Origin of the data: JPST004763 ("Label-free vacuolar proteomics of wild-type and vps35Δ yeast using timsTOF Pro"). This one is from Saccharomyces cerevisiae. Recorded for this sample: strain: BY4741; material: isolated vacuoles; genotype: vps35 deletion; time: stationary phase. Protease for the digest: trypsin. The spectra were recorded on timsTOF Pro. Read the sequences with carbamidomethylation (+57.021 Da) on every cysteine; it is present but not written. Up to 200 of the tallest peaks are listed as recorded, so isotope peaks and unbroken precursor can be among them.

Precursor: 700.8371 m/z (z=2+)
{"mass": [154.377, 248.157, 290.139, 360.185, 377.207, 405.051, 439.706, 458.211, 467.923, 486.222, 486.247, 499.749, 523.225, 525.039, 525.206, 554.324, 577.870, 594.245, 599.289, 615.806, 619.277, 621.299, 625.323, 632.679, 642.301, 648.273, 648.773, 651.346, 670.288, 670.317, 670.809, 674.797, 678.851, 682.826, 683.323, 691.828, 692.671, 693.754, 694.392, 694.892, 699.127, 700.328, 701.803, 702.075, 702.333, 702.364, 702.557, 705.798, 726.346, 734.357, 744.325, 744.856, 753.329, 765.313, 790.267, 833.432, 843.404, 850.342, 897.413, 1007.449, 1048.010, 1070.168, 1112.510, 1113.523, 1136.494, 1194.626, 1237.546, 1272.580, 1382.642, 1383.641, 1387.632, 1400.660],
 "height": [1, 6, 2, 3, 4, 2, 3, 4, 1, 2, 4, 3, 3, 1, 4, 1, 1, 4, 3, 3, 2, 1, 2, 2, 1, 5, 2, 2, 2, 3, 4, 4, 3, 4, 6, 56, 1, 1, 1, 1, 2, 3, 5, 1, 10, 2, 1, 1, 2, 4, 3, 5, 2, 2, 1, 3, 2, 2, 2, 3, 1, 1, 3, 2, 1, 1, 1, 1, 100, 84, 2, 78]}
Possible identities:
1. QSSQHVDLEETK (fairly high)
PTMs: none | Chemical formula: C57H93N17O24 | Monoisotopic mass: 1399.6579 Da | Explained intensity: 34% | Cleavages seen: 4 of 11 | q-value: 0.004 | Taxon: Saccharomyces cerevisiae | Stretches of unproven order: Q1-H5, D7-E9, T11-K12
Peak assignments: 1400.660 = precursor, 691.828 = precursor-H2O++, 248.157 = y2, 377.207 = y3, 734.357 = y6, 833.432 = y7, 439.706 = b8-NH3++, 1007.449 = b9-NH3, 765.313 = b7-NH3, 619.277 = b11-NH3++, 1136.494 = b10-NH3, 1237.546 = b11-NH3